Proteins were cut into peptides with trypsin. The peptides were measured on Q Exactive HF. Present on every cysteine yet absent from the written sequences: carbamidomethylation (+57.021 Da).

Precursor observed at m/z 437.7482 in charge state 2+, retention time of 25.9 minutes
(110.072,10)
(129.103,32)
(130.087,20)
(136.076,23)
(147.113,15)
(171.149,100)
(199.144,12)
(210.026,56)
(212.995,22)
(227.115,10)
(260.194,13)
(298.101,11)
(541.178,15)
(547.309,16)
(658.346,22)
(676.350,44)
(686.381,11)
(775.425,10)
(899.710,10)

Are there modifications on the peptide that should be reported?
No modifications to list.

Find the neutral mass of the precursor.
By the relation M = (m/z − 1.00728) × 2, M is 873.482 Da.

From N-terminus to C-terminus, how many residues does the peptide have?
Residue count: 8.

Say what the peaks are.
129.103 is y1-H2O, 130.087 is y1-NH3, 147.113 is y1, 171.149 is a2, 199.144 is b2, 260.194 is y2, 547.309 is y5, 658.346 is y6-H2O, 676.350 is y6, 775.425 is y7

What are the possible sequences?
{"VVEGETLK": "secure, 99%"}

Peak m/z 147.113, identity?
Ion y1 is the peak at m/z 147.113: the last residue (K), charge 1+.

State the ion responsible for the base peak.
m/z 171.149 is assigned as a2, that is, the first 2 residues (VV), charge 1+, minus CO.